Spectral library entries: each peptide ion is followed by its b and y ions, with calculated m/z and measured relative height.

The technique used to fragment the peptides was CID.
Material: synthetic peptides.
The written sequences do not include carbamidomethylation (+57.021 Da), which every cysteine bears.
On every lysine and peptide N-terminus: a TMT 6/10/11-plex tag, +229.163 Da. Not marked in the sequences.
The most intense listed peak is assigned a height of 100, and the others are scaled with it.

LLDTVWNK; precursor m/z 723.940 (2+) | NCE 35
#1 343.254 -- 21 b_1
#2 376.276 -- 12 y_1
#3 456.338 -- 16 b_2
#4 490.319 -- 20 y_2
#5 571.365 -- 100 b_3
#6 672.413 -- 17 b_4
#7 676.398 -- 45 y_3
#8 771.481 -- 26 b_5
#9 775.466 -- 12 y_4
#10 876.514 -- 85 y_5
#11 957.561 -- 11 b_6
#12 991.541 -- 24 y_6
#13 1071.604 -- 8 b_7
#14 1104.625 -- 25 y_7

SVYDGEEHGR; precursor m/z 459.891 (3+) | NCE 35
#1 175.119 -- 30 y_1
#2 185.103 -- 14 y_3^2
#3 232.140 -- 17 y_2
#4 249.625 -- 9 y_4^2
#5 314.146 -- 7 y_5^2
#6 317.202 -- 7 b_1
#7 342.657 -- 100 y_6^2
#8 369.199 -- 41 y_3
#9 400.170 -- 26 y_7^2
#10 416.271 -- 64 b_2
#11 481.702 -- 9 y_8^2
#12 498.242 -- 37 y_4
#13 531.236 -- 10 y_9^2
#14 573.767 -- 16 b_8^2
#15 579.334 -- 24 b_3
#16 602.278 -- 31 b_9^2
#17 627.284 -- 9 y_5
#18 684.306 -- 10 y_6
#19 694.361 -- 64 b_4
#20 751.382 -- 14 b_5
#21 799.333 -- 6 y_7
#22 880.425 -- 13 b_6
#23 1009.468 -- 4 b_7

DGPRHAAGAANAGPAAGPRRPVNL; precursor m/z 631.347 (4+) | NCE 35
#1 328.190 -- 5 b_4^2
#2 345.213 -- 18 y_3
#3 402.219 -- 3 b_2
#4 416.553 -- 4 b_11^3
#5 432.238 -- 1 b_6^2
#6 440.232 -- 4 b_12^3
#7 459.239 -- 5 b_13^3
#8 467.756 -- 3 b_7^2
#9 487.608 -- 1 y_15^3
#10 491.590 -- 1 b_14^3
#11 496.267 -- 3 b_8^2
#12 531.786 -- 4 b_9^2
#13 567.304 -- 4 b_10^2
#14 574.338 -- 3 y_11^2
#15 623.338 -- 1 y_20^3
#16 624.326 -- 1 b_11^2
#17 638.368 -- 4 y_13^2
#18 642.340 -- 1 b_19^3
#19 655.372 -- 4 b_4
#20 659.844 -- 6 b_12^2
#21 688.355 -- 38 b_13^2
#22 694.374 -- 4 b_20^3
#23 695.389 -- 3 y_14^2
#24 707.723 -- 3 y_22^3
#25 726.725 -- 1 b_21^3
#26 726.730 -- 100 y_23^3
#27 730.908 -- 6 y_15^2
#28 754.468 -- 9 y_6
#29 759.747 -- 3 b_22^3
#30 766.426 -- 4 y_16^2
#31 772.400 -- 4 b_15^2
#32 792.431 -- 5 b_5
#33 794.937 -- 13 y_17^2
#34 807.919 -- 3 b_16^2
#35 830.456 -- 18 y_18^2
#36 836.429 -- 1 b_17^2
#37 865.974 -- 11 y_19^2
#38 934.506 -- 15 b_7
#39 963.006 -- 3 b_19^2

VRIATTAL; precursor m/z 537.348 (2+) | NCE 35
#1 203.139 -- 7 y_2
#2 304.187 -- 1 y_3
#3 329.239 -- 2 b_1
#4 335.234 -- 5 b_4^2
#5 385.758 -- 8 b_5^2
#6 405.234 -- 8 y_4
#7 436.282 -- 47 b_6^2
#8 471.800 -- 100 b_7^2
#9 485.340 -- 4 b_2
#10 598.424 -- 2 b_3
#11 669.461 -- 5 b_4
#12 745.457 -- 7 y_7
#13 770.509 -- 6 b_5
#14 871.556 -- 12 b_6
#15 942.593 -- 10 b_7

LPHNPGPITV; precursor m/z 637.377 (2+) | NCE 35
#1 219.134 -- 1 y_2
#2 343.254 -- 12 b_1
#3 394.734 -- 2 b_5^2
#4 423.245 -- 20 b_6^2
#5 429.271 -- 9 y_4
#6 440.307 -- 2 b_2
#7 466.253 -- 4 y_9^2
#8 471.772 -- 9 b_7^2
#9 486.292 -- 3 y_5
#10 528.314 -- 82 b_8^2
#11 577.366 -- 23 b_3
#12 578.837 -- 27 b_9^2
#13 583.345 -- 82 y_6
#14 691.409 -- 100 b_4
#15 697.388 -- 12 y_7
#16 788.462 -- 2 b_5
#17 845.483 -- 16 b_6
#18 931.500 -- 9 y_9
#19 1055.620 -- 1 b_8

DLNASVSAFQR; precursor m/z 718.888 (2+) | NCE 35
#1 303.178 -- 5 y_2
#2 304.661 -- 1 y_5^2
#3 345.197 -- 94 b_1
#4 397.711 -- 3 y_7^2
#5 433.230 -- 20 y_8^2
#6 450.246 -- 14 y_3
#7 458.281 -- 41 b_2
#8 521.283 -- 13 y_4
#9 572.324 -- 63 b_3
#10 608.315 -- 34 y_5
#11 643.361 -- 56 b_4
#12 707.383 -- 16 y_6
#13 730.393 -- 42 b_5
#14 794.416 -- 60 y_7
#15 829.462 -- 52 b_6
#16 865.453 -- 63 y_8
#17 916.494 -- 42 b_7
#18 979.496 -- 93 y_9
#19 987.531 -- 53 b_8
#20 1092.580 -- 100 y_10
#21 1134.599 -- 37 b_9
#22 1262.658 -- 35 b_10